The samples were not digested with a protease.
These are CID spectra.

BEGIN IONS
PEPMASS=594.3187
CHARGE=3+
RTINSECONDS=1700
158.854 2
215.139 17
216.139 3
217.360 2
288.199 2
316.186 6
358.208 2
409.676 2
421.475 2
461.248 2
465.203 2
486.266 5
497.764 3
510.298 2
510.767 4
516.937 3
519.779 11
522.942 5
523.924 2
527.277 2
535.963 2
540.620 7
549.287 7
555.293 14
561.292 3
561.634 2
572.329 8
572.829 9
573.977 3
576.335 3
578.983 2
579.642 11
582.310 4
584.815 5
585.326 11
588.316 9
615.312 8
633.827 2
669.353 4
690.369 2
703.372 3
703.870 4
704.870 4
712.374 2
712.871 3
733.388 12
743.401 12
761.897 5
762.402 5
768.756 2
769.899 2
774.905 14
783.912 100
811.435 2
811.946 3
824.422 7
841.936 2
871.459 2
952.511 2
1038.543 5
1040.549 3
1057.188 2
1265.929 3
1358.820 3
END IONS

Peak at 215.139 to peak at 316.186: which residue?
The spacing of 101.047 matches threonine (T), whose residue mass is 101.048.

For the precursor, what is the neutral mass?
In daltons, 1779.934, from (m/z − 1.00728) × 3.

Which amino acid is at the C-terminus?
Valine [V].

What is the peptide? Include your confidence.
SAAKQEKPAEKPAETPV
Confidence: firm

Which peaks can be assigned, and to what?
215.14 (y2) | 316.19 (y3) | 358.21 (b4) | 486.27 (b5) | 510.77 (y10-H2O++) | 519.78 (y10++) | 584.82 (b11++) | 588.32 (p-H2O+++) | 615.31 (b6) | 703.37 (y13-H2O++) | 703.87 (y13-NH3++) | 712.37 (y13++) | 712.87 (y13++ iso1) | 733.39 (b14++) | 743.40 (b7) | 774.91 (b15-H2O++) | 783.91 (b15++) | 811.95 (y15++) | 1038.54 (y10) | 1040.55 (b10)

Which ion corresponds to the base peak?
Peak m/z 783.912 -> b15++: the first 15 residues (SAAKQEKPAEKPAET), charge 2+.

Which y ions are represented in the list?
y2, y3, y10, y13 and y15.

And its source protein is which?
UV excision repair protein RAD23 homolog B (RAD23B, P54727), residues 141 to 157.